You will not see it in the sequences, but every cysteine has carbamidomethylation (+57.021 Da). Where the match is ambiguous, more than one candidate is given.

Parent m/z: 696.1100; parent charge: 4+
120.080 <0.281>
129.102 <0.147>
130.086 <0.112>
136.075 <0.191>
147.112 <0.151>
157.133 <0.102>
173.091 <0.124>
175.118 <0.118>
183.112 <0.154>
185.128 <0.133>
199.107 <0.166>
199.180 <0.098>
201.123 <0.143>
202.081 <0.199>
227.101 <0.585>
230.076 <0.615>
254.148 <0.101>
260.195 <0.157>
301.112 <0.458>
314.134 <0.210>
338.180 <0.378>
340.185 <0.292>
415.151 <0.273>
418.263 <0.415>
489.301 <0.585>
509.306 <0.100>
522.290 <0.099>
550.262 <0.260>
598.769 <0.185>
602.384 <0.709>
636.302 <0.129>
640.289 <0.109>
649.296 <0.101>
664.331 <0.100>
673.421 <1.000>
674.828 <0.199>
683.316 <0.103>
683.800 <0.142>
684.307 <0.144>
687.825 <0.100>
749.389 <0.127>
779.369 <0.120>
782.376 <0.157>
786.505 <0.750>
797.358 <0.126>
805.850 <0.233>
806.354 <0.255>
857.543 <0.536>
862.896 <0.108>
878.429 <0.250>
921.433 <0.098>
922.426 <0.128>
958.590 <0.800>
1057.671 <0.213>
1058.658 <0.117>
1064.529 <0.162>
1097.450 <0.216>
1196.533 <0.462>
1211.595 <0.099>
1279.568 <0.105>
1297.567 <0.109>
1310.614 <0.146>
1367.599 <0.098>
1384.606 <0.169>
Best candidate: NDANPETHAFVTSPEIVTALAIAGTLK with an M+1 precursor (90%)
Modified residues: none
Chemical formula: C123H198N32O41
From protein: Aconitate hydratase, mitochondrial (ACO2, Q99798)
Protein positions: 480-506
Species: Homo sapiens
Precursor neutral mass: 2780.411 Da (M+1 peak)
Order taken from the database: N1-D2, P5-F10, P14-E15, I16-V17, G24-T25
Assignments: 120.080: imm(F) | 129.102: y1-H2O | 130.086: y1-NH3 | 147.112: y1 | 157.133: AL-CO internal | 173.091: TA internal | 185.128: AL internal | 199.107: PE-CO internal | 201.123: y4-NH3²⁺ | 202.081: a2 | 227.101: PE internal | 230.076: b2 | 260.195: y2 | 301.112: b3 | 314.134: SPE internal | 340.185: PEI internal | 415.151: b4 | 418.263: y4 | 489.301: y5 | 598.769: b11²⁺ | 602.384: y6 | 640.289: b12-H2O²⁺ | 649.296: b12²⁺ | 673.421: y7 | 683.316: PETHAF internal | 683.800: b13-H2O²⁺ | 684.307: b13-H2O²⁺ 13C | 786.505: y8 | 805.850: b15²⁺ | 806.354: b15²⁺ 13C | 857.543: y9 | 958.590: y10 | 1097.450: b10 | 1196.533: b11 | 1279.568: b12-H2O | 1297.567: b12 | 1384.606: b13

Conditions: Taxon: Homo sapiens. Sample conditions: run type: fraction series; strain: HEK293; material: cells; dose: 1 mg peptide; fraction: 02. Enzyme used for proteolysis: trypsin. Ions fragmented via HCD.